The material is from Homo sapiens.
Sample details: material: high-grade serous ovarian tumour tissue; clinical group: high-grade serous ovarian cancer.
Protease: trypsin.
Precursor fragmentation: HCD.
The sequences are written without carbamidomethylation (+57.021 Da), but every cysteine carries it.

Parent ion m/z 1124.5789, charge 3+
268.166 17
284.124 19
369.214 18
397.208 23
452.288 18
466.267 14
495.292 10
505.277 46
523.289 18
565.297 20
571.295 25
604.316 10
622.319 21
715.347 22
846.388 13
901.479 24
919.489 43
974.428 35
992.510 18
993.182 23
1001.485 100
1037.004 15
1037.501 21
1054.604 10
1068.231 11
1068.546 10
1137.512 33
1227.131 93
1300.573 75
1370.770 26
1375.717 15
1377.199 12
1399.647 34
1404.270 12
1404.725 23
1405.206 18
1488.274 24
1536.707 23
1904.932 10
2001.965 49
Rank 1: LGPEPAGPSIPGLLAPPSALHVYYGAMGSPGAGGGR (confidence 90%)
PTMs: none; Elemental formula: C152H235N41O44S; Precursor error: +0.5 ppm; Share of listed intensity explained: 78%; Cleavages seen: 15 of 35; Source protein: Transcription factor SOX-17 (SOX17, Q9H6I2); Residues: 274-309; Species: Homo sapiens; Stretches of unproven order: L1-P3, P5-A6, P8-I10, P11-L14, P17-L20, Y24-A26, G28-S29, P30-R36
Fragment ions: 268.166: b3+, 284.124: internal-GPE, 369.214: a4+, 397.208: b4+, 452.288: internal-PGLLA, 466.267: internal-PPSAL, 523.289: internal-PAGPSI, 565.297: b6+, 571.295: y7+, 604.316: b7-H2O+, 622.319: b7+, 715.347: y9+, 846.388: y10+, 901.479: b10-H2O+, 919.489: b10+, 1001.485: y21++, 1037.004: y22++, 1037.501: y22++ 13C, 1137.512: y13+, 1227.131: y26++, 1300.573: y14+, 1370.770: b15+, 1375.717: y29++, 1399.647: y15+, 1488.274: y32++, 1536.707: y16+, 1904.932: y20+, 2001.965: y21+